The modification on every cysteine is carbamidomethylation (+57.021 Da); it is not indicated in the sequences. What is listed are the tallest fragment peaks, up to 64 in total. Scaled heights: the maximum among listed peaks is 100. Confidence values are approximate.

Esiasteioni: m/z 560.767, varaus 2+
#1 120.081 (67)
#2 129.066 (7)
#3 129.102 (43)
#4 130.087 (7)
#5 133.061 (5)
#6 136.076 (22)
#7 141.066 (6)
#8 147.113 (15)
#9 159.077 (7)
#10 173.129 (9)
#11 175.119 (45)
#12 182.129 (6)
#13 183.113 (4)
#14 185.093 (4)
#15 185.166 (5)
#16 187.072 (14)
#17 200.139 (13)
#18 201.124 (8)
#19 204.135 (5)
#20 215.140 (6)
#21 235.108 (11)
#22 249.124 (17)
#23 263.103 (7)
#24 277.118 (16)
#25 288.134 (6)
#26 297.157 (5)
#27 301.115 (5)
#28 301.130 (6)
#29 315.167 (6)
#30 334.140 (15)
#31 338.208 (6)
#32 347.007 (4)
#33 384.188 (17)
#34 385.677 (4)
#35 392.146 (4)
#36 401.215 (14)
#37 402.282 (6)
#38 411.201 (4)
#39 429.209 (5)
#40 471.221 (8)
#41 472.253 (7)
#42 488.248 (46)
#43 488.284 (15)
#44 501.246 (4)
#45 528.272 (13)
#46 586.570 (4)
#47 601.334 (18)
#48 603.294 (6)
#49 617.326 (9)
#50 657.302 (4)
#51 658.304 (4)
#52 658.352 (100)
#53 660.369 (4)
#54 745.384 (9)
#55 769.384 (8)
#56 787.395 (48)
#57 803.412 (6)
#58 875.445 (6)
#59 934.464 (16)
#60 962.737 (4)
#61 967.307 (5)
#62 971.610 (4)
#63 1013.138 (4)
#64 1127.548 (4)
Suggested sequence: ADFQ(deam)GISPER [firm, 99%]
Formula: C48H73N13O18
Calculated mass: 1119.5197 Da
Cleavages seen: 7 of 9
Protein match: Dolichyl-diphosphooligosaccharide--protein glycosyltransferase subunit DAD1 (DAD1, P61803)
Protein's organism: Homo sapiens
Residues the ladder does not order: A1-D2, P8-E9
Fragment ions:
175.119: y1
401.215: y3
488.248: y4
601.334: y5
658.352: y6
787.395: y7
934.464: y8
187.072: b2
334.140: b3
384.188: y3-NH3
471.221: y4-NH3
769.384: y7-H2O
159.077: a2
173.129: int IS-CO
183.113: int IS-H2O
185.093: int SP
201.124: int IS
235.108: int DF-CO
249.124: int FQ(deam)-CO
263.103: int DF
277.118: int FQ(deam)
392.146: int DFQ(deam)
120.081: immonium F

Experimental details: Sample source (organism): Homo sapiens. The sample: clinical group: histologically normal; time: fetal; material: liver; extract: basic reversed-phase peptide fractionation; method: basic reversed-phase fractionation, LTQ Orbitrap Elite; fraction: 09. Digestion protease: trypsin. These are HCD spectra.